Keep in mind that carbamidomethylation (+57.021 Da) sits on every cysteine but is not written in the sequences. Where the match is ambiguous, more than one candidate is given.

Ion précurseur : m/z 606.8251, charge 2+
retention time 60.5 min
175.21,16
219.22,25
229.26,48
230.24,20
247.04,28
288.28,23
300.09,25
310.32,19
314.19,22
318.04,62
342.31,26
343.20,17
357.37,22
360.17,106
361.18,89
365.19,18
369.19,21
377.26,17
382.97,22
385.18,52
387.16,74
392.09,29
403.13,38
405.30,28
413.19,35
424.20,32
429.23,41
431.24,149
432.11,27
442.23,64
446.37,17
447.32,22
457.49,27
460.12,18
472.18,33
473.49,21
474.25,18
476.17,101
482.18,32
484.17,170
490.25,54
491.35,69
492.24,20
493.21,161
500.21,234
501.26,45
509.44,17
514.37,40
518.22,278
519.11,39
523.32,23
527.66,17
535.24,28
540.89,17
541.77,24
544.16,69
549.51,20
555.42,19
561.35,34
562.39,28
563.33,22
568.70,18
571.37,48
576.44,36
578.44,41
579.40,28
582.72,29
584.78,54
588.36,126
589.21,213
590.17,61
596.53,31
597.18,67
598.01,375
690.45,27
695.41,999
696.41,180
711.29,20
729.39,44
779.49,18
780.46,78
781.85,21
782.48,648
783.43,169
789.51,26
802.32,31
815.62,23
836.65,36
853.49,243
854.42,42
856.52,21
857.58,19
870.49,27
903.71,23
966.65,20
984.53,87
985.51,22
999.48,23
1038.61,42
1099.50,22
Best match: IDMASPNPVLR, probability 99%
Modifications: none
Calculated mass: 1211.6332 Da
Precursor error: +2.0 ppm
Bond coverage: 8 of 10
From protein: Glutamine--tRNA ligase (glnS, Q1D9U0)
Species: Myxococcus xanthus
Neutral mass: 1211.636 Da
Identified fragments:
* 288.28 = y(2)
* 695.41 = y(6)
* 782.48 = y(7)
* 853.49 = y(8)
* 984.53 = y(9)
* 493.21 = y(9)++
* 1099.50 = y(10)
* 229.26 = b(2)
* 360.17 = b(3)
* 431.24 = b(4)
* 518.22 = b(5)
* 729.39 = b(7)
* 1038.61 = b(10)
* 413.19 = b(4)-H2O
* 500.21 = b(5)-H2O
* 597.18 = b(6)-H2O
* 711.29 = b(7)-H2O
* 403.13 = a(4)
* 490.25 = a(5)
* 598.01 = prec-H2O++
* 432.11 = b(4) iso1
* 501.26 = b(5)-H2O iso1
* 519.11 = b(5) iso1
* 696.41 = y(6) iso1
* 783.43 = y(7) iso1
* 854.42 = y(8) iso1
* 985.51 = y(9) iso1

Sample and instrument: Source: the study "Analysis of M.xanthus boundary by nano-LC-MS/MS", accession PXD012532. The origin of the sample is Myxococcus xanthus DK 1622. Proteolytic enzyme: trypsin. MS instrument: LTQ Orbitrap Velos | fragmentation: CID. Fragments were measured at unit resolution, so match them within 0.5 m/z.